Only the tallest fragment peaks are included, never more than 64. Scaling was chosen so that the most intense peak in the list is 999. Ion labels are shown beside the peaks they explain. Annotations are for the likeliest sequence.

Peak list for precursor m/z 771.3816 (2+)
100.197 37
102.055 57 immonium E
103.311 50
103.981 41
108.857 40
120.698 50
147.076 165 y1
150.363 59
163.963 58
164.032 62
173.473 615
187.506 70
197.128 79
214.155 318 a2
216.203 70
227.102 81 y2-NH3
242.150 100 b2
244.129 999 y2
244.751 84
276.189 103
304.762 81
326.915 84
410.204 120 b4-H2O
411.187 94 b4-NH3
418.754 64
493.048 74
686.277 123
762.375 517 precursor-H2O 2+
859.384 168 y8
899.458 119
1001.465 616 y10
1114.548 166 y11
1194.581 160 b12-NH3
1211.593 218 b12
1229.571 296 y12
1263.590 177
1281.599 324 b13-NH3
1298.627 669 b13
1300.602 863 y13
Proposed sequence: QLADLAARGEGESPQ (confidence 99%)
Molecular formula: C63H104N20O25
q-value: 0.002
Organism: Homo sapiens
Neutral mass: 1540.749 Da
Stretches of unproven order: Q1-L2, R8-E12

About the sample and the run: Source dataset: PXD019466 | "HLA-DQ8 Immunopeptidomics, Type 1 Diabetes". The sample under study is from Homo sapiens. Cells lysed, HLA-DQ purified with anti-DQ antibody (SPV-L3), peptides eluted with acetic acid, RP-HPLC fractionated, concatenated fractions analysed by nanoLC on Orbitrap Fusion, data-dependent acquisition. Recorded for this sample: material: B lymphoblastoid cells (EBV-transformed), HLA-DQ8 immunopurified peptides; extract: anti-HLA-DQ immunoaffinity, acid elution. No protease digestion was performed before the peptides were measured. MS used: Orbitrap Fusion.